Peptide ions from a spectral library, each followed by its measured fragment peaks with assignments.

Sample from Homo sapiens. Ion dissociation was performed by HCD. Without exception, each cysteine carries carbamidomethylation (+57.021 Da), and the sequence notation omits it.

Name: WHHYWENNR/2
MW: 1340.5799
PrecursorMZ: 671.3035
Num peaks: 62
110.072 113 immonium H
121.002 39
129.103 84
136.076 54 immonium Y
147.114 48
157.098 83
159.093 81 immonium W
161.324 28
166.061 46
175.120 103 y1
175.230 38
185.094 256
185.130 38
224.120 99
232.142 40
239.096 39
274.015 47
285.137 54
285.294 40
290.114 49
296.154 43 a2
307.122 109
313.027 177
324.149 818 b2
337.055 68
348.159 99
355.069 59
356.074 80
359.029 65
360.031 74
361.029 212
400.866 62
403.211 52 y3
405.178 66
422.199 51
461.206 95 b3
509.732 264 y7²⁺
532.250 61 y4
560.751 47
569.752 52 y8-NH3²⁺
578.265 189 y8²⁺
589.260 65
626.788 79
636.313 347
639.274 188
641.789 62
653.800 53
662.299 52 parent-H2O²⁺
662.788 397 parent-NH3²⁺
689.208 52
718.341 246 y5
719.330 82
881.393 523 y6
903.876 63
935.438 75
936.423 86
986.534 76
992.458 283
1018.456 999 y7
1055.536 92
1155.517 77 y8
1217.452 58
Est. probability: 99%